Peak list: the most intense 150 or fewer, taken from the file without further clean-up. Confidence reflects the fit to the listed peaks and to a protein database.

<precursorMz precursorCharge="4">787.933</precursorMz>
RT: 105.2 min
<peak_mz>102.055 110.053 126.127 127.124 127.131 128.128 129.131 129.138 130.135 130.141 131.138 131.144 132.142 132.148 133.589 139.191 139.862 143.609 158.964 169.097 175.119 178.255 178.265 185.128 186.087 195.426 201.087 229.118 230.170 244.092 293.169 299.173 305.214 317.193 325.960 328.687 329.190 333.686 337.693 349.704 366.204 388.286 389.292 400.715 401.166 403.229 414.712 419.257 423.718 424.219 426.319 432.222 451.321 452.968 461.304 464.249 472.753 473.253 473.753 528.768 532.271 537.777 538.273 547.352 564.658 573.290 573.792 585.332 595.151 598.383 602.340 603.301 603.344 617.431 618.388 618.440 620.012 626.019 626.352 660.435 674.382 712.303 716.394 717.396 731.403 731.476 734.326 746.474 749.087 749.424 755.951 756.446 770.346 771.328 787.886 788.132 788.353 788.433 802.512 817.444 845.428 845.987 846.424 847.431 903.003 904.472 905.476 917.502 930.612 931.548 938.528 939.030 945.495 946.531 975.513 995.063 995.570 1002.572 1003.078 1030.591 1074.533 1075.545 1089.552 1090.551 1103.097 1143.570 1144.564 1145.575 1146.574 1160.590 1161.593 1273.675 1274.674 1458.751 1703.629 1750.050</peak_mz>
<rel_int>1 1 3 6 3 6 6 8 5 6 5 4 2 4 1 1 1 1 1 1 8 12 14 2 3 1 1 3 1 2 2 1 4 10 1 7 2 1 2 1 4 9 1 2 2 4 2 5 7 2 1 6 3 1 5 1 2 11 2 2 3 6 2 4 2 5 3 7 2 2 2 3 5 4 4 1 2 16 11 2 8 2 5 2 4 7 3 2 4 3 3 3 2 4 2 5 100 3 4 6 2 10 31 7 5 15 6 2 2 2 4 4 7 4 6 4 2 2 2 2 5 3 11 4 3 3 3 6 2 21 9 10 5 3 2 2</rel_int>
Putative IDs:
  (+304.21)-GGPSAGDVEAIK(+304.21)NAIANASTLAEVER (near certain, 99%)
Modified residues: a TMTpro tag on the N-terminus and a TMTpro tag on K12 | Formula: C122[13C]14H228N34[15N]4O46 | Theoretical neutral mass: 3147.7021 Da | Backbone bonds with an ion: 21 of 25 | Taxon: Mus musculus | Residues the ladder does not order: G1-G2, P3-S4, I11-K12, V24-E25
Assignments: 102.06 (immonium E), 126.13 (reporter), 127.12 (reporter), 127.13 (reporter), 128.13 (reporter), 129.13 (reporter), 129.14 (reporter), 130.14 (reporter), 130.14 (reporter), 131.14 (reporter), 131.14 (reporter), 132.14 (reporter), 132.15 (reporter), 175.12 (y1), 185.13 (internal AI), 186.09 (internal NA), 201.09 (internal EA), 229.12 (internal VE), 244.09 (internal AGD), 299.17 (internal NAI), 305.21 (intact tag), 400.72 (y7-17^2), 401.17 (internal GDVE), 403.23 (y3), 419.26 (b2), 532.27 (y4), 547.35 (internal K(+304.21)N), 585.33 (b4-18), 603.30 (y5), 603.34 (b4), 617.43 (internal AIK(+304.21)), 618.39 (internal K(+304.21)NA), 618.44 (internal AIK(+304.21) iso1), 660.44 (internal IK(+304.21)N), 674.38 (b5), 716.39 (y6), 717.40 (y6 iso1), 731.40 (b6), 731.48 (internal AIK(+304.21)N), 746.47 (internal EAIK(+304.21)), 817.44 (y7), 845.99 (b12^2), 846.42 (b7), 847.43 (b7 iso1), 903.00 (b13^2), 904.47 (y8), 905.48 (y8 iso1), 917.50 (a8), 938.53 (b14^2), 939.03 (b14^2 iso1), 945.50 (b8), 975.51 (y9), 995.06 (b15^2), 995.57 (b15^2 iso1), 1002.57 (y16^2), 1003.08 (y16^2 iso1), 1030.59 (b16^2), 1074.53 (b9), 1075.55 (b9 iso1), 1089.55 (y10), 1090.55 (y10 iso1), 1143.57 (y11-17), 1144.56 (y11-17 iso1), 1145.58 (b10), 1146.57 (b10 iso1), 1160.59 (y11), 1161.59 (y11 iso1), 1273.68 (y12), 1274.67 (y12 iso1), 1458.75 (y14)

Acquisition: This sample is of Mus musculus origin. The sample: material: heart. The proteins underwent trypsin digestion. Acquired on Orbitrap Fusion Lumos with HCD.